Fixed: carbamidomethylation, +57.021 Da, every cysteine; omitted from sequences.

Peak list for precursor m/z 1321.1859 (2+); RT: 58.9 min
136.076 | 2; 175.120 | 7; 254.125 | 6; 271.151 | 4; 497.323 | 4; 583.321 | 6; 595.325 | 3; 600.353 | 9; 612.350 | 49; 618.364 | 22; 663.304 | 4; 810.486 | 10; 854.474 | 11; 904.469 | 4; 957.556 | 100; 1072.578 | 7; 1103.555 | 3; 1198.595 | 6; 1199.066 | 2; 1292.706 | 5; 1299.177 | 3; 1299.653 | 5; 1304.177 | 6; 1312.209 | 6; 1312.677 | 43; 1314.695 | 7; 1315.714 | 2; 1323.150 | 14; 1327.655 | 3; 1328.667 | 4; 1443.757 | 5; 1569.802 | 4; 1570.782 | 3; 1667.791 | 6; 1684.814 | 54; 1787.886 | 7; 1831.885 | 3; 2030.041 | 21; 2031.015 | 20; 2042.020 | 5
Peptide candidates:
* LRLLDIESQ(+0.98)EELEDFPLPTVQR [90%]
Molecular formula: C117H189N29O40
Calculated mass: 2640.3647 Da
Precursor error: -2.8 ppm
Protein match: Epidermal growth factor receptor kinase substrate 8-like protein 2 (EPS8L2, Q9H6S3)
Taxon: Homo sapiens
Neutral mass: 2640.357 Da
Order not shown by the fragments: L1-D5, I6-E10, L12-E13, P16-L17, P18-Q21
Ion assignments: y1+ 175.120; y5-NH3+ 583.321; y5+ 600.353; y7+ 810.486; y8+ 957.556; y9+ 1072.578; p-H2O++ 1312.209; p-NH3++ 1312.677; y11+ 1314.695; b11+ 1327.655; b11+ 13C 1328.667; y12+ 1443.757; b13+ 1569.802; b14-NH3+ 1667.791; b14+ 1684.814; b15+ 1831.885; y17+ 2031.015; b17+ 2042.020

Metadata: Sample source (organism): Homo sapiens. Ion dissociation was performed by HCD.